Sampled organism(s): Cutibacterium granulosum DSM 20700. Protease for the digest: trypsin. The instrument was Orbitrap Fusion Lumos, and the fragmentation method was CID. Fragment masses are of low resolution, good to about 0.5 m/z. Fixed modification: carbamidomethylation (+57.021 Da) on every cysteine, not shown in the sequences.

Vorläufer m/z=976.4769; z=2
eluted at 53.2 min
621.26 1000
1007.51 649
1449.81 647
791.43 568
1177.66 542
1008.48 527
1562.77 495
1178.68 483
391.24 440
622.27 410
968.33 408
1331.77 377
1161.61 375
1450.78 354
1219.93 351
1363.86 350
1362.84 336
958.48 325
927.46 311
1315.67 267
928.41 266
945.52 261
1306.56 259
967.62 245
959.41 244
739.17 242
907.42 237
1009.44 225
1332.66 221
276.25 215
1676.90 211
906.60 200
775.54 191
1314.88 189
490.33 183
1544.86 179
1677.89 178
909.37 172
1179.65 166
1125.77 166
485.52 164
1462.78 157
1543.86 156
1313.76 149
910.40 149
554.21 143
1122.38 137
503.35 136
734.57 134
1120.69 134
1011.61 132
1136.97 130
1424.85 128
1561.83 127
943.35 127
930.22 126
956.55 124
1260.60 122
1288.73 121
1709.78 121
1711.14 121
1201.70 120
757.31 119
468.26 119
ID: SGGTSLSGQGLTDGIMVDTR 99%
Modifications: none | Molecular formula: C78H134N24O32S | Mass error: +3.9 ppm | Matched intensity: 70% | Bonds covered: 13 of 19 | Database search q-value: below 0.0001 | Order not shown by the fragments: S1-S5, G8-Q9, T19-R20
Fragment annotation:
621.26 1000 "y5"
1007.51 649 "y9"
1449.81 647 "y14"
791.43 568 "y7"
1177.66 542 "y11"
1008.48 527 "y9 iso1"
1562.77 495 "y15"
1178.68 483 "y11 iso1"
391.24 440 "y3"
622.27 410 "y5 iso1"
968.33 408 "parent-NH3^2"
1331.77 377 "b15"
1161.61 375 "b13"
1450.78 354 "y14 iso1"
1219.93 351 "?"
1363.86 350 "y13 iso1"
1362.84 336 "y13"
958.48 325 "?"
927.46 311 "b11-H2O"
1315.67 267 "?"
928.41 266 "?"
945.52 261 "b11"
1306.56 259 "?"
967.62 245 "parent-H2O^2"
959.41 244 "?"
739.17 242 "?"
907.42 237 "?"
1009.44 225 "?"
1332.66 221 "b15 iso1"
276.25 215 "y2"
1676.90 211 "b18"
906.60 200 "y8"
775.54 191 "b9"
1314.88 189 "?"
490.33 183 "y4"
1544.86 179 "y15-H2O or b17-NH3"
1677.89 178 "b18 iso1"
909.37 172 "?"
1179.65 166 "?"
1125.77 166 "?"
485.52 164 "?"
1462.78 157 "b16"
1543.86 156 "b17-H2O"
1313.76 149 "b15-H2O"
910.40 149 "?"
554.21 143 "?"
1122.38 137 "?"
503.35 136 "b6"
734.57 134 "y6"
1120.69 134 "y10"
1011.61 132 "?"
1136.97 130 "?"
1424.85 128 "?"
1561.83 127 "b17"
943.35 127 "?"
930.22 126 "?"
956.55 124 "?"
1260.60 122 "?"
1288.73 121 "y12-NH3"
1709.78 121 "?"
1711.14 121 "?"
1201.70 120 "?"
757.31 119 "b9-H2O"
468.26 119 "?"